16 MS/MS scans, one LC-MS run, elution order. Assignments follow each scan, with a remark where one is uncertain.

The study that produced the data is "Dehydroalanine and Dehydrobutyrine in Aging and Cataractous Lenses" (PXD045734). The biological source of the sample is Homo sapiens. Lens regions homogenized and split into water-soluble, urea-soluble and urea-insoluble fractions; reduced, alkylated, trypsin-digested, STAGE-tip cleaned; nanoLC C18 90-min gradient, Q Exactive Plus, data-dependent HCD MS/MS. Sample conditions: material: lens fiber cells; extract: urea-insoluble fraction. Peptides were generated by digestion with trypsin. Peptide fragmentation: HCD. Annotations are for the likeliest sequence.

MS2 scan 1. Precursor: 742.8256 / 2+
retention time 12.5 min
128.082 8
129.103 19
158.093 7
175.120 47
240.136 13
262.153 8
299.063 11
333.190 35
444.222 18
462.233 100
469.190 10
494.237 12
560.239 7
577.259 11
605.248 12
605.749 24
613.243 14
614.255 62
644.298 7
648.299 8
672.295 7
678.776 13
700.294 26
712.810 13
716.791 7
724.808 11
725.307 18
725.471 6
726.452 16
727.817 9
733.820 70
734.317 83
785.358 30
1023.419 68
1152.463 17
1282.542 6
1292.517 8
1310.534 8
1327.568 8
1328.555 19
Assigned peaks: 175.12 y1; 262.15 y2; 333.19 y3; 462.23 y4; 577.26 y5; 648.30 y6; 785.36 y7; 678.78 y11++; 700.29 b5; 1023.42 b8; 1152.46 b9; 1310.53 b11; 158.09 y1-NH3; 444.22 y4-H2O; 560.24 y5-NH3; 1292.52 b11-H2O; 672.30 a5; 1282.54 a11; 733.82 precursor-H2O++; 734.32 precursor-NH3++
Candidates, best first:
1. KEQYEHADEASR + a sodium ion in place of a proton (+21.982 Da) (site open) (90%)
Organism: Homo sapiens

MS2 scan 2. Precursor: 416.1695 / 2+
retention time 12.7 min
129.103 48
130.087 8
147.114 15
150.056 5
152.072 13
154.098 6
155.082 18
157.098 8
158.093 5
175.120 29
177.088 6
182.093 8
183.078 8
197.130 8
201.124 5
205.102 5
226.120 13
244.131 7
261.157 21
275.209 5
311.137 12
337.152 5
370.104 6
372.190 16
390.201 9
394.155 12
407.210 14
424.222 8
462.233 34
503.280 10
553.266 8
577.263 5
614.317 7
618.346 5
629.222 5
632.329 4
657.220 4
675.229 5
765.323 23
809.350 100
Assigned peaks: no assignments
Candidates, best first: none found

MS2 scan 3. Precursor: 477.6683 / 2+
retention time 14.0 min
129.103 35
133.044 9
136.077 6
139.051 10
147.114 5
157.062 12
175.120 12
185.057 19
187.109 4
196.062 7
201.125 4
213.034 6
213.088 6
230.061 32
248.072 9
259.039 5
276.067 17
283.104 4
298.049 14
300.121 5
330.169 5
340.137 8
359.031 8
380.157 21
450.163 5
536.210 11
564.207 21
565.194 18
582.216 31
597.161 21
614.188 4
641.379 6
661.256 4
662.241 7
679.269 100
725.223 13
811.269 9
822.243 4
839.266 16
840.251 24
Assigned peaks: 582.22 y5; 679.27 y6; 276.07 b2; 597.16 b5; 725.22 b6; 839.27 b7; 213.09 y2-NH3; 564.21 y5-H2O; 565.19 y5-NH3; 661.26 y6-H2O; 662.24 y6-NH3; 822.24 b7-NH3; 133.04 a1; 248.07 a2; 811.27 a7; 300.12 internal-DPS; 450.16 internal-PSD(+21.98)Q
Candidates, best first:
1. C(+57.02)DPSDQNP and a sodium ion in place of a proton (+21.982 Da), position not fixed by the fragments (90%)
Organism: Homo sapiens

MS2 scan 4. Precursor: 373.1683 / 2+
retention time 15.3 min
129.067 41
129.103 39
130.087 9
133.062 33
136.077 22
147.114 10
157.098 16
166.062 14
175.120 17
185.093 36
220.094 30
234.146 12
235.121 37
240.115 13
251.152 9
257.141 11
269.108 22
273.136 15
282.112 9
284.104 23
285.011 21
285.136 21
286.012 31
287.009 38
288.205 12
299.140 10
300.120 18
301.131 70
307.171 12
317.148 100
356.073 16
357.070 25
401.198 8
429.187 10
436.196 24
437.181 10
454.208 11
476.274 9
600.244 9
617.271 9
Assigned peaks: no assignments
Candidates, best first: no confident match

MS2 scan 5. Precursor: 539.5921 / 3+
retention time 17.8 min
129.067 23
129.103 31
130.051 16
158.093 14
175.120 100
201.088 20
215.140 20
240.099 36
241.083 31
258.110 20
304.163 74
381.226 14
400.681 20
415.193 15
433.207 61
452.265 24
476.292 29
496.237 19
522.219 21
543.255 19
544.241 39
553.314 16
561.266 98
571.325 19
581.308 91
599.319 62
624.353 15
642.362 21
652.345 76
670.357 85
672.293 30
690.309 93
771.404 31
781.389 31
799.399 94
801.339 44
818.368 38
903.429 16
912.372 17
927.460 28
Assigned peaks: 175.12 y1; 304.16 y2; 433.21 y3; 561.27 y4; 690.31 y5; 818.37 y6; 599.32 b5; 670.36 b6; 799.40 b7; 927.46 b8; 158.09 y1-NH3; 415.19 y3-H2O; 543.26 y4-H2O; 544.24 y4-NH3; 672.29 y5-H2O; 801.34 y6-NH3; 400.68 y6-H2O++; 381.23 b3-H2O; 452.27 b4-H2O; 581.31 b5-H2O; 652.35 b6-H2O; 781.39 b7-H2O; 215.14 a2; 571.33 a5; 642.36 a6; 771.40 a7; 201.09 internal-AE; 240.10 internal-EQ-H2O; 258.11 internal-EQ
Candidates, best first:
1. EIRAEAEQQ(+0.98)QQ(+0.98)ER (98%)
Calculated monoisotopic mass: 1615.7438 Da
Bonds covered: 8 of 12
Organism: Homo sapiens
Residues whose order the peaks leave open: E1-E5

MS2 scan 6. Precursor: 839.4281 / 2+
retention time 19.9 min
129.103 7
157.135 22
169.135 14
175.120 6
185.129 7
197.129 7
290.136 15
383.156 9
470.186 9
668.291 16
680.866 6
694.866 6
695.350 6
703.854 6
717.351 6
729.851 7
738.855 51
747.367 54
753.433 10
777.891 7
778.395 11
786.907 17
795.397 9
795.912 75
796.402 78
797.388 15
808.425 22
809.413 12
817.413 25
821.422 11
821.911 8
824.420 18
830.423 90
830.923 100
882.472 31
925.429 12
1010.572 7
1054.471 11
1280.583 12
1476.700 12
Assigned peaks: no assignments
Candidates, best first: unassigned

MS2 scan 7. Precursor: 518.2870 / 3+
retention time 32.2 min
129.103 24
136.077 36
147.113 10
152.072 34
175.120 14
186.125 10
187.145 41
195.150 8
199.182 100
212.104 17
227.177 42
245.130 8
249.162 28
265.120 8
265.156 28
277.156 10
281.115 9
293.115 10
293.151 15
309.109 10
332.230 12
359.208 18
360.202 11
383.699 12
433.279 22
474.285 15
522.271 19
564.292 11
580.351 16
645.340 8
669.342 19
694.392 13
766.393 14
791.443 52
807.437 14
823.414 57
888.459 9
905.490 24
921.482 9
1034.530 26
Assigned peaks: no assignments
Candidates, best first: no peptide assigned

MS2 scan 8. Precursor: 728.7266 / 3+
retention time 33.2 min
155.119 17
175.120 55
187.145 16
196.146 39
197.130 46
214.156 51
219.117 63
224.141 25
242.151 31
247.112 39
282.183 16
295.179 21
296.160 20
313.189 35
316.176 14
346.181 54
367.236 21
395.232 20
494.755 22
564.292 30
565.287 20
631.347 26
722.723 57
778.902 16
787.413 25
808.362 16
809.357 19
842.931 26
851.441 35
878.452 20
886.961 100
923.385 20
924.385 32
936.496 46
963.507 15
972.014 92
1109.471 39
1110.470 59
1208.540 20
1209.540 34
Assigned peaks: 175.12 y1; 631.35 y4; 316.18 y4++; 494.76 y7++; 787.41 y12++; 851.44 y13++; 886.96 y14++; 936.50 y15++; 972.01 y16++; 242.15 b2; 313.19 b3; 778.90 y12-NH3++; 842.93 y13-NH3++; 878.45 y14-NH3++; 963.51 y16-NH3++; 224.14 b2-H2O; 295.18 b3-H2O; 296.16 b3-NH3; 395.23 b4-NH3; 214.16 a2; 722.72 precursor-H2O+++
Candidates, best first:
1. QLAVAQQTLKN(+0.98)ELDRYHR (75%)
2. QLAVAQQ(+0.98)TLKNELDRYHR (15%)
3. other (10%)
The fragments leave the site open.
Organism: Homo sapiens

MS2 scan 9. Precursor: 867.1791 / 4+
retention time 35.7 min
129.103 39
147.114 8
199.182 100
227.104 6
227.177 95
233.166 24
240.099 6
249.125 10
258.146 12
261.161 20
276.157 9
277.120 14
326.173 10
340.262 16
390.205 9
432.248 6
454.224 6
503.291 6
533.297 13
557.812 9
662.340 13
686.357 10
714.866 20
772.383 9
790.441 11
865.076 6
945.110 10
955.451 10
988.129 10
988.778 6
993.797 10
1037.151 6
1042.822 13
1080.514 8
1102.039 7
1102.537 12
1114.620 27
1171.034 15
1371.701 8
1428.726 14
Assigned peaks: 147.11 y1; 276.16 y2; 432.25 y4; 533.30 y5; 662.34 y6; 790.44 y7; 1114.62 y10; 557.81 y10++; 1371.70 y12; 686.36 y12++; 1428.73 y13; 714.87 y13++; 1102.54 y20++; 865.08 y23+++; 993.80 y26+++; 1042.82 y27+++; 1080.51 y28+++; 227.18 b2; 340.26 b3; 772.38 b13++; 129.10 y1-H2O; 258.15 y2-H2O; 199.18 a2; 233.17 internal-IF-CO; 249.13 internal-FE-CO; 261.16 internal-IF; 277.12 internal-FE; 390.21 internal-IFE; 503.29 internal-IIFE
Candidates, best first:
1. IIIFEQENFQGHSHELN(+0.98)GPC(+57.02)PNLKETGVEK (95%)
Calculated monoisotopic mass: 3464.6671 Da
Bonds covered: 15 of 29
Organism: Homo sapiens
Residues whose order the peaks leave open: E5-E7, N8-Q10, G11-S13, H14-N17, P19-C20, P21-L23, G27-V28

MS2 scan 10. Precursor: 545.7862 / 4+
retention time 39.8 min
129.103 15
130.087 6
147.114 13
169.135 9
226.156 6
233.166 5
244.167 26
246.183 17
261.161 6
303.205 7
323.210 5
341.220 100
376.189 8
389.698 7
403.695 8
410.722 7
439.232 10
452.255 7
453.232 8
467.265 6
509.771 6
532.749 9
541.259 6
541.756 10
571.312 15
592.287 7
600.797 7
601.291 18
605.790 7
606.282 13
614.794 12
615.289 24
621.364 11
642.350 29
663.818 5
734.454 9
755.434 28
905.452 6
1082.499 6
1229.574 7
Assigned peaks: 147.11 y1; 244.17 y2; 341.22 y3; 571.31 y5; 642.35 y6; 755.43 y7; 1082.50 b9; 541.76 b9++; 1229.57 b10; 615.29 b10++; 663.82 b11++; 129.10 y1-H2O; 130.09 y1-NH3; 226.16 y2-H2O; 323.21 y3-H2O; 452.26 y4-H2O; 532.75 b9-H2O++; 606.28 b10-H2O++
Candidates, best first:
1. DKQ(+0.98)WHLEGSFPVLATEPPK (80%)
2. DKQWHLEGSFPVLATEPPK with an M+1 precursor (5%)
3. other (15%)
The extra dalton could be deamidation or an isotope peak.
Organism: Homo sapiens

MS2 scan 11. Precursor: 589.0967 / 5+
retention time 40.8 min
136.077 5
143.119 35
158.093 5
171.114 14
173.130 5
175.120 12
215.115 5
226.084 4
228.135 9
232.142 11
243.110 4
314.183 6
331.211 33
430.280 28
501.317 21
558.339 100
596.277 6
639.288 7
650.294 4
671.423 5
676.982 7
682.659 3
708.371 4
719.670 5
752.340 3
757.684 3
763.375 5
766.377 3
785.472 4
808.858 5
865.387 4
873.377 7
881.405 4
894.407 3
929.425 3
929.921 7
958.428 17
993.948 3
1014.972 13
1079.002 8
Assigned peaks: 175.12 y1; 232.14 y2; 331.21 y3; 430.28 y4; 501.32 y5; 558.34 y6; 671.42 y7; 785.47 y8; 171.11 b2; 766.38 b7; 881.41 b8; 596.28 b15+++; 958.43 b16++; 639.29 b16+++; 1014.97 b17++; 676.98 b17+++; 1079.00 b18++; 719.67 b18+++; 757.68 b19+++; 158.09 y1-NH3; 215.12 y2-NH3; 314.18 y3-NH3; 143.12 a2; 228.14 internal-NL; 243.11 internal-QN
Candidates, best first:
1. GLEN(+0.98)TLHDAKHWHDMELQNLGAVVGR (90%)
Calculated monoisotopic mass: 2940.4301 Da
Bonds covered: 14 of 25
Organism: Homo sapiens
Residues whose order the peaks leave open: G1-L2, E3-H7, A9-M15

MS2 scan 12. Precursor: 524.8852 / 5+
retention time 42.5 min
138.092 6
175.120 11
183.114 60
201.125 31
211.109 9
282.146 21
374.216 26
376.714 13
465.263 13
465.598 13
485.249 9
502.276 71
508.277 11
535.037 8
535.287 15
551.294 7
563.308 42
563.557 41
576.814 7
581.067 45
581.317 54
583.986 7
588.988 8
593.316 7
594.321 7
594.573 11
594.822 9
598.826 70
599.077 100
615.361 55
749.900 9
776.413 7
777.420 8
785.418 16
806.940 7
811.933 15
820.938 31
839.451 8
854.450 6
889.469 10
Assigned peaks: 175.12 y1; 374.22 y3; 502.28 y4; 615.36 y5; 376.71 y6++; 839.45 y7; 465.26 y12+++; 508.28 y13+++; 551.29 y14+++; 588.99 y15+++; 485.25 y4-NH3; 211.11 b2-H2O; 282.15 b3-H2O; 201.13 a2; 465.60 y12+++ 13C
Candidates, best first:
1. EVAALRSQ(+0.98)LEEGREVLSHLQAQR (75%)
2. EVAALRSQLEEGREVLSHLQAQR with an M+1 precursor (15%)
The extra dalton could be deamidation or an isotope peak.
Organism: Homo sapiens

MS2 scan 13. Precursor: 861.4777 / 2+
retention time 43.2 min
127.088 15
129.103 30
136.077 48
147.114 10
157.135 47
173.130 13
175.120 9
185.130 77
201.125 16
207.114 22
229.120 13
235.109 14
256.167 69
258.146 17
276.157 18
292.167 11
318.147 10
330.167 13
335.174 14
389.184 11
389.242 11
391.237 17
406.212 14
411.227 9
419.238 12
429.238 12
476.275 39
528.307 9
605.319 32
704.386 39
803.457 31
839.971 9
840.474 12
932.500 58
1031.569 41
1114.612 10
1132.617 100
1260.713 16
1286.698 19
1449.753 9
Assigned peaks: 147.11 y1; 276.16 y2; 389.24 y3; 476.28 y4; 605.32 y5; 704.39 y6; 803.46 y7; 932.50 y8; 1031.57 y9; 1132.62 y10; 185.13 b2; 256.17 b3; 129.10 y1-H2O; 258.15 y2-H2O; 1114.61 y10-H2O; 1286.70 y11-NH3; 1449.75 y12-NH3; 157.14 a2; 173.13 internal-TV-CO; 201.13 internal-TV; 207.11 internal-AY-CO; 229.12 internal-VE; 235.11 internal-AY; 330.17 internal-TVE; 335.17 internal-YK(+43.01); 406.21 internal-AYK(+43.01); 429.24 internal-TVEV; 136.08 immonium Y
Candidates, best first:
1. ALAYK(+43.01)TVEVVESIEK (90%)
Calculated monoisotopic mass: 1720.9247 Da
Bonds covered: 12 of 14
Organism: Homo sapiens
Residues whose order the peaks leave open: A1-L2, Y4-K5

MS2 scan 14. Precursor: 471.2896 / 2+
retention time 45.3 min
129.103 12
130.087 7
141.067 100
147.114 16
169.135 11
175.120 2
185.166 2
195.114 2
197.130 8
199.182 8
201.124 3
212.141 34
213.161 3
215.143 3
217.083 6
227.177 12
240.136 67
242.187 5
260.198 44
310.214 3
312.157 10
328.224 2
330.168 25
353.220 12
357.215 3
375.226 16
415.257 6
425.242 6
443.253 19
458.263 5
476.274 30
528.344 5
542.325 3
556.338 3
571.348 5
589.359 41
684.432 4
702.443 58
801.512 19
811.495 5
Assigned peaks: 147.11 y1; 260.20 y2; 589.36 y5; 702.44 y6; 240.14 b3; 353.22 b4; 129.10 y1-H2O; 130.09 y1-NH3; 242.19 y2-H2O; 571.35 y5-H2O; 684.43 y6-H2O; 212.14 a3; 201.12 internal-IS; 312.16 internal-SIE-H2O; 330.17 internal-SIE; 443.25 internal-ISIE
Candidates, best first:
1. PAAISIEIK (65%)
2. other (35%)

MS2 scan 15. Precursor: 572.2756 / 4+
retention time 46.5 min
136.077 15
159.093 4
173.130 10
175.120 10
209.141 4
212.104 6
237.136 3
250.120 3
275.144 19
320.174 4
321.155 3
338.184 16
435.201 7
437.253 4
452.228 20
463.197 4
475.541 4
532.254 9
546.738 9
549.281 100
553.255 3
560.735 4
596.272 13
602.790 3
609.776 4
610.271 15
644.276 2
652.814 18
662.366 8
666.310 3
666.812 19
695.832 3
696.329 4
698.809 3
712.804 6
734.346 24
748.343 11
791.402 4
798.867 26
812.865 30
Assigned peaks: no assignments
Candidates, best first: unidentified

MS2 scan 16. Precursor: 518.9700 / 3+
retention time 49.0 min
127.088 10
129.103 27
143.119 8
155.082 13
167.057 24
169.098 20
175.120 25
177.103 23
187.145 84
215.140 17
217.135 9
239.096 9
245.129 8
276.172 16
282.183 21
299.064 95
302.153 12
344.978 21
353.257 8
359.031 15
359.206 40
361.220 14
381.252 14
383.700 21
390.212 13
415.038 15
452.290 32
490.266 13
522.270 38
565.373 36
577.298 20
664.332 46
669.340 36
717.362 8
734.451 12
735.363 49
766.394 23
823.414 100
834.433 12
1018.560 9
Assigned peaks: 175.12 y1; 361.22 y3; 490.27 y4; 577.30 y5; 664.33 y6; 735.36 y7; 834.43 y8; 1018.56 y10; 717.36 y7-H2O; 129.10 a2; 282.18 internal-PAL; 381.25 internal-VPAL; 452.29 internal-PALVA; 565.37 internal-PALVAL
Candidates, best first:
1. GVPALVALVASSQ(+0.98)SVR (99%)
Calculated monoisotopic mass: 1553.8777 Da
Bonds covered: 8 of 15
Organism: Homo sapiens
Residues whose order the peaks leave open: G1-V6, A7-L8, S14-V15